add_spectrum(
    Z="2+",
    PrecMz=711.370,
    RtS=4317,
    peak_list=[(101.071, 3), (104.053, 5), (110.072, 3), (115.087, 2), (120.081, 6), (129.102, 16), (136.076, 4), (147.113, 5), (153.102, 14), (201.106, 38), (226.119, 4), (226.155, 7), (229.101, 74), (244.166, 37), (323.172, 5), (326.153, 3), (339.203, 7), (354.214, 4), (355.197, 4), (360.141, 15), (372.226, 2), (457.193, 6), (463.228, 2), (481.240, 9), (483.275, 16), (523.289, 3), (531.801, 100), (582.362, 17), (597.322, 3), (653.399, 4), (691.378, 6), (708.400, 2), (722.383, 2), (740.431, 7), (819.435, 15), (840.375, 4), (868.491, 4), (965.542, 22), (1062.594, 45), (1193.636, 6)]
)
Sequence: PMMPPQSAPIQPK
Est. probability: 99%
Mods: none
Elemental formula: C63H104N16O17S2
Calculated mass: 1420.7207 Da
Matched intensity: 89%
Cleavages seen: 10 of 12
Species: Mus musculus
Measured neutral mass: 1420.725 Da
Termini: one end was not made by the enzyme
Residues whose order the peaks leave open: P1-M2, P9-I10
Fragment assignments: 101.071 Q immonium, 104.053 M immonium, 129.102 y1-H2O, 147.113 y1, 201.106 a2, 226.119 int. PQ, 226.155 y2-H2O, 229.101 b2, 244.166 y2, 323.172 int. PPQ, 326.153 int. MPP, 339.203 int. PIQ, 354.214 y3-H2O, 355.197 y3-NH3, 360.141 b3, 372.226 y3, 457.193 b4, 481.240 int. PPQSA, 483.275 y9(2+), 523.289 y10-NH3(2+), 531.801 y10(2+), 582.362 y5, 597.322 y11(2+), 653.399 y6, 740.431 y7, 840.375 b8, 868.491 y8, 965.542 y9, 1062.594 y10, 1193.636 y11

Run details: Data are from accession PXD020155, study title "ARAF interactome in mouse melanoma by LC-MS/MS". The sample was obtained from Mus musculus. Experimental condition: strain: NRAS-mutated mouse melanoma cells; material: cultured melanoma cells; medium: HAM F-12 with 10% fetal bovine serum; extract: anti-ARAF immunoprecipitation, on-bead tryptic digest. The protease used was trypsin. These are HCD spectra acquired on Q Exactive HF-X.